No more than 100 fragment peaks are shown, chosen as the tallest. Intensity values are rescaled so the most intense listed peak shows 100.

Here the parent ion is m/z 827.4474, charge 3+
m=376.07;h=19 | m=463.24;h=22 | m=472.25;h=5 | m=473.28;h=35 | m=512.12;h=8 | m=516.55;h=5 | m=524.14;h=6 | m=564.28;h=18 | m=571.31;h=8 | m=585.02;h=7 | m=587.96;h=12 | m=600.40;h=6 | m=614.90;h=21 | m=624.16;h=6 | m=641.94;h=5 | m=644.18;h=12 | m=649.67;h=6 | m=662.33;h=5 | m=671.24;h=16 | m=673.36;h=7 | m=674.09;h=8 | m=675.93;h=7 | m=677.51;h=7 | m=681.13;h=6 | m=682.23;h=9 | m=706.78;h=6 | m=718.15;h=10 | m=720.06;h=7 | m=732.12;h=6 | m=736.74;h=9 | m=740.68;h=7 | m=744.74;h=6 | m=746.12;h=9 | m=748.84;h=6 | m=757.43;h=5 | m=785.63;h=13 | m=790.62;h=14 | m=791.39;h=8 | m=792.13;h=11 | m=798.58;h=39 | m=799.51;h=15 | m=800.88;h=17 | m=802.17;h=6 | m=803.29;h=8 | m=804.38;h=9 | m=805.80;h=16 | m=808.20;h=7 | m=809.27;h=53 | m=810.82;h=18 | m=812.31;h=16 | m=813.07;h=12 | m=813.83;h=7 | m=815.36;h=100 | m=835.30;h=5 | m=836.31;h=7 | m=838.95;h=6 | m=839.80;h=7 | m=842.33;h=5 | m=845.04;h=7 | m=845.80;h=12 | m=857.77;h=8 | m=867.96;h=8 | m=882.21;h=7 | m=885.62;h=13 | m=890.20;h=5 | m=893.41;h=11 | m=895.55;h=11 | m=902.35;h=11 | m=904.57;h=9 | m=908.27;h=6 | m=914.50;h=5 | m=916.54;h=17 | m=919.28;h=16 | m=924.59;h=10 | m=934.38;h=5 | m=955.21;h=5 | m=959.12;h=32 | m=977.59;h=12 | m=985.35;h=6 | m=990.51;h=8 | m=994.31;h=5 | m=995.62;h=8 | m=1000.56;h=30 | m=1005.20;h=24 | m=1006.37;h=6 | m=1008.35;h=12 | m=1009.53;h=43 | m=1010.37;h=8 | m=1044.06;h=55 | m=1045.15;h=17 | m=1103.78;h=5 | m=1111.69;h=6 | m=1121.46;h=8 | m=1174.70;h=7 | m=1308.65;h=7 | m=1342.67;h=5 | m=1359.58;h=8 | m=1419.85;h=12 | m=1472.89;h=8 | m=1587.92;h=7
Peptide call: (tmt)-VELNISC(cam)NSLLDTDLTSK(tmt) (0.99)
Calculated monoisotopic mass: 2479.3246 Da | Precursor error: -1.7 ppm | Explained intensity: 35% | Backbone bonds with an ion: 11 of 17 | Order not fixed by the main ion series: V1-L3, N4-S6, N8-L10
Peaks accounted for: y1 = 376.07, y2 = 463.24, y3 = 564.28, b3 = 571.31, b9-H2O++ = 614.90, b10-H2O++ = 671.24, y4 = 677.51, y11++ = 718.15, b11++ = 736.74, b12-H2O++ = 785.63, y12++ = 798.58, b13++ = 845.04, b6 = 885.62, y6 = 893.41, b14++ = 902.35, b15++ = 959.12, y7-H2O = 990.51, b16-H2O++ = 1000.56, y7 = 1008.35, b16++ = 1009.53, b17-H2O++ = 1044.06, y8 = 1121.46, b10 = 1359.58, b11 = 1472.89, b12 = 1587.92

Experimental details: The sample under study is from Rattus norvegicus. Experimental condition: strain: Han Wistar (RjHan:WI); time: 12 weeks on diet; diet: CDAA and CSAA animals mixed in one TMT plex. The peptides come from proteins digested with trypsin. The spectra come from Orbitrap Fusion Lumos, and fragmentation was by CID. Fragments were measured at unit resolution, so match them within 0.5 m/z.